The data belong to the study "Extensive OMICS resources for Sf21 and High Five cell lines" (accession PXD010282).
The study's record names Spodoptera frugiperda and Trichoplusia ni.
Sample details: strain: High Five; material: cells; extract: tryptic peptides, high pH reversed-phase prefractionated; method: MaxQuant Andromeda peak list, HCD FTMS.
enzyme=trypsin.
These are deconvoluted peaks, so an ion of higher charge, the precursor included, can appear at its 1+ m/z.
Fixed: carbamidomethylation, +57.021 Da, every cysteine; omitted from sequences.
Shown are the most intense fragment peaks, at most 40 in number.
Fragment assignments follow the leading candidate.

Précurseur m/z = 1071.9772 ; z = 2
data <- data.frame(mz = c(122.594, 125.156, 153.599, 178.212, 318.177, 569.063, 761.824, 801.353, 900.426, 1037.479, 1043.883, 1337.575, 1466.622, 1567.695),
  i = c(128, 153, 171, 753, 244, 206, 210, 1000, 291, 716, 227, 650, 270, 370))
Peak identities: {"y6": 801.353, "y7": 900.426, "y8": 1037.479, "y11": 1337.575, "y12": 1466.622, "y13": 1567.695}
Top hit: VSNQFTEANDHVGYENYR, probable, 90%
Calculated monoisotopic mass: 2141.9403 Da
Mass error: -0.2 ppm
Share of listed intensity explained: 61%
Bonds covered: 6 of 17
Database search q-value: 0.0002
Measured neutral mass: 2141.940 Da
Residues whose order the peaks leave open: V1-F5, A8-D10, G13-R18